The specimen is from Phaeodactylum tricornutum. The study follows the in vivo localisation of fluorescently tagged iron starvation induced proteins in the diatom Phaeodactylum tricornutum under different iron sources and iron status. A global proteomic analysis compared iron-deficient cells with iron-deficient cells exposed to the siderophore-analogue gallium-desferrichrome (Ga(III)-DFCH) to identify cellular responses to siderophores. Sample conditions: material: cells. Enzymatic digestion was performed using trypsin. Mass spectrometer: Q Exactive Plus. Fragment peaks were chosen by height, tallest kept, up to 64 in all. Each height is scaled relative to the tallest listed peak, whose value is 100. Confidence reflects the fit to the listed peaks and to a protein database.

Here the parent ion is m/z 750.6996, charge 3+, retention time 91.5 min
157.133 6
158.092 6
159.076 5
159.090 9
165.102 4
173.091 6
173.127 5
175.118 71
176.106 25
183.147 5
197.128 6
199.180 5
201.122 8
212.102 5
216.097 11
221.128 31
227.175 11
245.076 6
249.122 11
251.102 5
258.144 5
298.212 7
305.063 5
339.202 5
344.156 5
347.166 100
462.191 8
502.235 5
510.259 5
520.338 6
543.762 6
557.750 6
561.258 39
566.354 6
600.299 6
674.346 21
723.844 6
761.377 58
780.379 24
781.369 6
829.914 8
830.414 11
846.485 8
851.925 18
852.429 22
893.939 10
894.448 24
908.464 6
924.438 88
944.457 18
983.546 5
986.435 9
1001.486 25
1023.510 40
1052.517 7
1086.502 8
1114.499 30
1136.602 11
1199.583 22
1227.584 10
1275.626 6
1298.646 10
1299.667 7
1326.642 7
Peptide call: no peptide assigned
Measured neutral mass: 2249.077 Da